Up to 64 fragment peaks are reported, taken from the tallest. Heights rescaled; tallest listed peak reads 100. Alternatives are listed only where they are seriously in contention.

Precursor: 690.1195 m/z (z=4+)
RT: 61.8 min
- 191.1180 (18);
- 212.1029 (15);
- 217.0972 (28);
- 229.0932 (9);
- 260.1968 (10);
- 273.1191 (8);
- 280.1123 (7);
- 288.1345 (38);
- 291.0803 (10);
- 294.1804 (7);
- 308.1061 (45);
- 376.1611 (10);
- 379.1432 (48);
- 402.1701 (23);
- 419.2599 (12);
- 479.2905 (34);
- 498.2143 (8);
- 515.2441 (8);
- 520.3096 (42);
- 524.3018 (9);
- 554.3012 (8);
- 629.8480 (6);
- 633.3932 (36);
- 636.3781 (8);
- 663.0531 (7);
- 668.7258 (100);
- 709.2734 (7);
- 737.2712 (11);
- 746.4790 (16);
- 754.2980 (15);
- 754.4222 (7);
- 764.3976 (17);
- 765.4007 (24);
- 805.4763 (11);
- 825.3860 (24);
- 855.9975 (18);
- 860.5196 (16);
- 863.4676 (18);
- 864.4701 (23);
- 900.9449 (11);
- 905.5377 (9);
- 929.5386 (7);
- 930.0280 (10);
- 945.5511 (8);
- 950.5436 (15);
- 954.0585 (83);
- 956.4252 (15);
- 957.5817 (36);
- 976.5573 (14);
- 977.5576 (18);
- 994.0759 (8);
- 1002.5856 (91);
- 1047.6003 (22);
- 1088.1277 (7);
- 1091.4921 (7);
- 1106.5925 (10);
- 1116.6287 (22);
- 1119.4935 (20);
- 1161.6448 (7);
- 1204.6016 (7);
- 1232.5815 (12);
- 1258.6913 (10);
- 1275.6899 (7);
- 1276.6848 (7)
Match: FC[Carbamidomethyl]AFGGNPPVTGPRSALAPNLLTSGKK (0.99)
Modifications: carbamidomethylation on C2; Precursor mass error: +2.1 ppm; Share of listed intensity explained: 61%; Cleavages seen: 15 of 26; From protein: DNA-directed RNA polymerase I subunit RPA34 (POLR1G, O15446); Residues: 149-175
Annotation: 212.1029 is int. NP, 229.0932 is int. GGN, 280.1123 is a2, 294.1804 is int. PPV, 308.1061 is b2, 376.1611 is int. FGGN, 379.1432 is b3, 419.2599 is y4, 479.2905 is y9²⁺, 520.3096 is y5, 633.3932 is y6, 636.3781 is y19³⁺, 668.7258 is y20³⁺, 737.2712 is b7-NH3, 746.4790 is y7, 754.2980 is b7, 805.4763 is y16²⁺, 855.9975 is y17²⁺, 860.5196 is y8, 900.9449 is b18²⁺, 905.5377 is y18²⁺, 945.5511 is y19-NH3²⁺, 954.0585 is y19²⁺, 957.5817 is y9, 994.0759 is y20-NH3²⁺, 1002.5856 is y20²⁺, 1088.1277 is y22²⁺, 1116.6287 is y23²⁺, 1204.6016 is b24-H2O²⁺

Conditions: Sample source (organism): Homo sapiens. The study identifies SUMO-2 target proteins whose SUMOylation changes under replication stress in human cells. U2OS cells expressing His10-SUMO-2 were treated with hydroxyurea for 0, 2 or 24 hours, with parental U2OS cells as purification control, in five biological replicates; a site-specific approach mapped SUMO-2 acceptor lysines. Experimental condition: strain: U2OS; treatment: hydroxyurea; time: 24 h; extract: His10-SUMO-2 conjugate purification (denaturing). The peptides come from proteins digested with trypsin. Note that fragmentation was by HCD.